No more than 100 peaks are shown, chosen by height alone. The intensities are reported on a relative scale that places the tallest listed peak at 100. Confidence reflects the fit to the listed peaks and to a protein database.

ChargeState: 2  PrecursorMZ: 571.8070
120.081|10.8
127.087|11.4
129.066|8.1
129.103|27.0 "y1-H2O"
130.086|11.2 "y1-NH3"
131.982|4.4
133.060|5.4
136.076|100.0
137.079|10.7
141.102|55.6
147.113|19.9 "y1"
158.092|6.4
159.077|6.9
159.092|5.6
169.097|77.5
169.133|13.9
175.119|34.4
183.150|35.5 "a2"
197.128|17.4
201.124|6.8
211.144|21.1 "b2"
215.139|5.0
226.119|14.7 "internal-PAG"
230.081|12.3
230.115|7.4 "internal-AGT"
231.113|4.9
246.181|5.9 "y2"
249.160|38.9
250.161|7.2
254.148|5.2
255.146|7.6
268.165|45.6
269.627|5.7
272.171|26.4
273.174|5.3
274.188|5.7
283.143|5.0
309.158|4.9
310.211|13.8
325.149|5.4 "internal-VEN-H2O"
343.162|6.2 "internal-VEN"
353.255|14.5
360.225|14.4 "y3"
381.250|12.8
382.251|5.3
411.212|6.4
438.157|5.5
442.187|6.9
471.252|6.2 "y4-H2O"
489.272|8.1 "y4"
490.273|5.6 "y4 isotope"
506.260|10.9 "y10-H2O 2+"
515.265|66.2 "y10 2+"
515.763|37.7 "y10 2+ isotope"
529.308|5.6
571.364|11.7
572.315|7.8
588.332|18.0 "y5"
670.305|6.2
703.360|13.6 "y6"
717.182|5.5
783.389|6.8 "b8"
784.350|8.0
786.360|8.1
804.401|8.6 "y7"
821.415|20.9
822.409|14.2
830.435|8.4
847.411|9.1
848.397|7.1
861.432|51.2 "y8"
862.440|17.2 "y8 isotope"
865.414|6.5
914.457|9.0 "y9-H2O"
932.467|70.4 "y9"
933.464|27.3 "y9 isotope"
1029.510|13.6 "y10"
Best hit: LPAGTDVENVK
Match probability: 99%
Modifications: none
Monoisotopic mass: 1141.5979 Da
Bond coverage: 10 of 10
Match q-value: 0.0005
Species: Salpingoeca rosetta
Observed mass: 1141.599 Da

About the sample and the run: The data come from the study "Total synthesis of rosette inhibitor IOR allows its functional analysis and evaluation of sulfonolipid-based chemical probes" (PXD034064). Photoaffinity probe (7.5 µM) labelling with UV crosslinking, then click chemistry to biotin-TAMRA. Streptavidin enrichment with on-bead trypsin/Lys-C digestion, or in-gel digestion. Nano-LC on a 50 cm C18 column, DDA on Q Exactive Plus/HF. Protein cleavage by trypsin.